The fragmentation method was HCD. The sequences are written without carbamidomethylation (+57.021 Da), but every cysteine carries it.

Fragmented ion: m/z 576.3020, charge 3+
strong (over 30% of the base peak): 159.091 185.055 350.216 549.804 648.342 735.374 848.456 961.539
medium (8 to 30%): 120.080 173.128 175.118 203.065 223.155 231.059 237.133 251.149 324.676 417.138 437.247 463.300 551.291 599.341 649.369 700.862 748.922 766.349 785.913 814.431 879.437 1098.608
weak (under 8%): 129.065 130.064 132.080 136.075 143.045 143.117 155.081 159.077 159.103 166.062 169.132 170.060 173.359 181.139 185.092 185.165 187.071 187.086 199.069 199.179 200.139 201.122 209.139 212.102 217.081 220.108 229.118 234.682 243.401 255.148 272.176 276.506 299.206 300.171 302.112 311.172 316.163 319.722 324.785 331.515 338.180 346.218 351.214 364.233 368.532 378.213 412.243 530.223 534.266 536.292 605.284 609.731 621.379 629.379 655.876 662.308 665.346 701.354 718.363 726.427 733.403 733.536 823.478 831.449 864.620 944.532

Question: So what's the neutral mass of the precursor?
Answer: Subtract 1.00728 from the m/z and multiply the result by 3: 1725.884 Da.

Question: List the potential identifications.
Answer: DDWLVHLISPNVYR
Certainty: 99%

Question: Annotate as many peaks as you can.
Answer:
ion	m/z
y1+	175.118
y2+	338.180
y3+	437.247
y4+	551.291
y5+	648.342
y5++	324.676
y6+	735.374
y7+	848.456
y8+	961.539
y9+	1098.608
y9++	549.804
y10++	599.341
y11++	655.876
y12++	748.922
b2+	231.059
b3+	417.138
b4+	530.223
b6+	766.349
b7+	879.437
y4-NH3+	534.266
y5-NH3++	316.163
a2+	203.065
internal IS-CO	173.128
internal SP	185.092
internal IS	201.122
internal VH-CO	209.139
internal PN	212.102
internal HL-CO	223.155
internal VH	237.133
internal HL	251.149
internal WL-CO	272.176
internal WL	300.171
internal DW	302.112
internal PNV	311.172
internal LVH	350.216
internal HLI	364.233
internal LVHL	463.300
internal WLVH	536.292
immonium Y	136.075
immonium W	159.091